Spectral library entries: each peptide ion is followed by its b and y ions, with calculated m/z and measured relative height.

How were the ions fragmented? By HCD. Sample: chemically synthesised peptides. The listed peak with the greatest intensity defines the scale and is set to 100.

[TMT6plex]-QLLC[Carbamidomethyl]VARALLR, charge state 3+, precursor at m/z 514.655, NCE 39
175.119 | 100 "y1"
288.203 | 9 "y2"
358.229 | 41 "b1"
399.769 | 5 "y7 2+"
401.287 | 9 "y3"
471.313 | 64 "b2"
472.324 | 41 "y4"
479.784 | 5 "y8 2+"
535.821 | 23 "b7 2+"
536.326 | 23 "y9 2+"
571.339 | 27 "b8 2+"
584.397 | 55 "b3"
592.868 | 27 "y10 2+"
627.881 | 55 "b9 2+"
684.423 | 45 "b10 2+"
744.428 | 23 "b4"
843.496 | 5 "b5"

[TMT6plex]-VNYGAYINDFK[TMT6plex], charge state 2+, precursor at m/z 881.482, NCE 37
329.239 | 56 "b1"
376.276 | 48 "y1"
443.282 | 57 "b2"
523.344 | 100 "y2"
606.345 | 21 "b3"
638.371 | 19 "y3"
663.366 | 32 "b4"
717.367 | 3 "y10 2+"
734.403 | 48 "b5"
752.414 | 35 "y4"
865.498 | 17 "y5"
897.467 | 38 "b6"
1010.551 | 13 "b7"
1028.561 | 13 "y6"
1099.599 | 7 "y7"
1124.594 | 7 "b8"
1156.620 | 16 "y8"
1239.621 | 23 "b9"
1319.683 | 7 "y9"
1386.689 | 3 "b10"
1433.726 | 10 "y10"

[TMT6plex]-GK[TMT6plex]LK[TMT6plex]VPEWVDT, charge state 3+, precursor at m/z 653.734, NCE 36
120.066 | 52 "y1"
235.092 | 64 "y2"
287.192 | 6 "b1"
322.728 | 13 "b2 2+"
334.161 | 6 "y3"
379.270 | 10 "b3 2+"
520.240 | 3 "y4"
557.899 | 77 "b4 2+"
607.434 | 81 "b5 2+"
644.450 | 10 "b2"
720.481 | 100 "b7 2+"
746.336 | 6 "y6"
757.534 | 3 "b3"
813.521 | 32 "b8 2+"
863.055 | 6 "b9 2+"
920.569 | 6 "b10 2+"

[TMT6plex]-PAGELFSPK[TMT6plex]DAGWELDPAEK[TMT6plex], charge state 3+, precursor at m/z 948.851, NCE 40
376.276 | 35 "y1"
398.260 | 11 "b2"
455.282 | 5 "b3"
505.318 | 10 "y2"
576.355 | 7 "y3"
584.324 | 22 "b4"
673.408 | 100 "y4"
693.413 | 5 "b9 2+"
697.408 | 17 "b5"
750.927 | 24 "b10 2+"
786.445 | 3 "b11 2+"
788.435 | 6 "y5"
814.956 | 7 "b12 2+"
844.477 | 15 "b6"
901.519 | 5 "y6"
907.996 | 3 "b13 2+"
931.509 | 14 "b7"
957.522 | 5 "y13 2+"
972.517 | 8 "b14 2+"
1029.059 | 3 "b15 2+"
1030.562 | 5 "y7"
1086.573 | 17 "b16 2+"
1216.641 | 2 "y8"
1273.663 | 3 "y9"
1344.700 | 7 "y10"

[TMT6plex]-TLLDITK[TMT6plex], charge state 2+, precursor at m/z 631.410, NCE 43
331.218 | 56 "b1"
376.276 | 38 "y1"
444.302 | 44 "b2"
477.323 | 39 "y2"
557.386 | 21 "b3"
590.407 | 51 "y3"
672.413 | 100 "b4"
705.434 | 27 "y4"
785.497 | 16 "b5"
818.518 | 18 "y5"
886.545 | 6 "b6"
931.603 | 11 "y6"

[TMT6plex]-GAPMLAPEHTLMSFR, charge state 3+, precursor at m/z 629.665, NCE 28
175.119 | 5 "y1"
358.229 | 16 "b2"
409.219 | 5 "y3"
446.229 | 37 "y7 2+"
510.750 | 3 "y8 2+"
540.260 | 13 "y4"
559.277 | 100 "y9 2+"
567.302 | 16 "b9 2+"
586.322 | 71 "b4"
594.795 | 21 "y10 2+"
617.826 | 18 "b10 2+"
653.344 | 18 "y5"
674.368 | 3 "b11 2+"
699.406 | 50 "b5"
754.392 | 32 "y6"
770.443 | 79 "b6"
891.451 | 16 "y7"
996.539 | 11 "b8"
1020.493 | 8 "y8"
1117.546 | 34 "y9"
1188.583 | 3 "y10"

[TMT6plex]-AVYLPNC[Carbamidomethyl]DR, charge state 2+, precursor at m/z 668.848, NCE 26
175.119 | 89 "y1"
290.146 | 5 "y2"
301.207 | 51 "b1"
400.276 | 47 "b2"
563.339 | 58 "b3"
661.272 | 53 "y5"
676.423 | 100 "b4"
774.356 | 20 "y6"
887.519 | 11 "b6"
937.420 | 53 "y7"
1036.488 | 48 "y8"
1047.549 | 4 "b7"
1162.576 | 57 "b8"

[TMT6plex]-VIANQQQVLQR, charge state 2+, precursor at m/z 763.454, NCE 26
175.119 | 31 "y1"
303.178 | 9 "y2"
329.239 | 95 "b1"
416.262 | 15 "y3"
442.323 | 52 "b2"
513.360 | 30 "b3"
515.330 | 8 "y4"
627.403 | 14 "b4"
643.389 | 7 "y5"
771.447 | 12 "y6"
883.520 | 13 "b6"
899.506 | 12 "y7"
1011.578 | 21 "b7"
1013.549 | 31 "y8"
1084.586 | 65 "y9"
1110.647 | 29 "b8"
1197.670 | 100 "y10"
1223.731 | 21 "b9"
1351.790 | 22 "b10"

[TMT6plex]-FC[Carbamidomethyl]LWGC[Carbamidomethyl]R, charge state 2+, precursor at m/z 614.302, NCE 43
175.119 | 71 "y1"
335.150 | 10 "y2"
377.239 | 44 "b1"
392.171 | 20 "y3"
537.269 | 100 "b2"
578.250 | 17 "y4"
650.353 | 47 "b3"
691.334 | 12 "y5"
836.433 | 8 "b4"
851.365 | 15 "y6"
893.454 | 7 "b5"

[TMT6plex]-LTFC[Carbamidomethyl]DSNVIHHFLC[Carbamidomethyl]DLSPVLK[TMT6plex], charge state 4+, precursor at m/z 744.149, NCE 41
343.254 | 18 "b1"
376.276 | 54 "y1"
444.302 | 16 "b2"
489.360 | 100 "y2"
588.428 | 34 "y3"
591.370 | 17 "b3"
685.481 | 64 "y4"
696.999 | 1 "b15 3+"
708.861 | 15 "b10 2+"
751.401 | 9 "b4"
772.513 | 12 "y5"
777.390 | 11 "b11 2+"
850.924 | 7 "b12 2+"
866.428 | 25 "b5"
907.466 | 3 "b13 2+"
953.460 | 8 "b6"
1044.995 | 6 "b15 2+"
1067.503 | 29 "b7"
1166.571 | 22 "b8"
1279.655 | 20 "b9"
1416.714 | 4 "b10"

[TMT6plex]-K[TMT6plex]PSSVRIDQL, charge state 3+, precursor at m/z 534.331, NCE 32
132.102 | 6 "y1"
294.218 | 100 "b1 2+"
386.260 | 3 "b3 2+"
429.776 | 10 "b4 2+"
479.310 | 10 "b5 2+"
507.783 | 10 "y9 2+"
587.428 | 10 "b1"
671.416 | 10 "b8 2+"
1014.558 | 32 "y9"

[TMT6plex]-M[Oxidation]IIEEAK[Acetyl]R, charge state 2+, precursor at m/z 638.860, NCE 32
175.119 | 100 "y1"
345.224 | 5 "y2"
377.206 | 28 "b1"
416.262 | 57 "y3"
490.290 | 15 "b2"
545.304 | 33 "y4"
551.804 | 5 "b7 2+"
603.374 | 12 "b3"
674.347 | 21 "y5"
732.416 | 8 "b4"
787.431 | 23 "y6"
861.459 | 9 "b5"
900.515 | 20 "y7"
932.496 | 7 "b6"

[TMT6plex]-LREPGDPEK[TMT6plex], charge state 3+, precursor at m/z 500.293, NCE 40
250.181 | 12 "b2 2+"
301.689 | 7 "y3 2+"
314.703 | 9 "b3 2+"
343.254 | 6 "b1"
363.229 | 2 "b4 2+"
376.276 | 35 "y1"
391.740 | 4 "b5 2+"
449.253 | 100 "b6 2+"
499.355 | 2 "b2"
505.318 | 18 "y2"
562.301 | 1 "b8 2+"
602.371 | 73 "y3"
628.398 | 2 "b3"
717.398 | 1 "y4"
774.419 | 2 "y5"
782.472 | 3 "b5"
871.472 | 3 "y6"
897.499 | 13 "b6"

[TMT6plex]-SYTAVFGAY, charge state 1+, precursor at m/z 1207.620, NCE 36
182.081 | 2 "y1"
253.118 | 2 "y2"
317.202 | 26 "b1"
480.266 | 31 "b2"
581.313 | 75 "b3"
652.350 | 100 "b4"
751.419 | 40 "b5"
898.487 | 10 "b6"
955.509 | 11 "b7"
1026.546 | 1 "b8"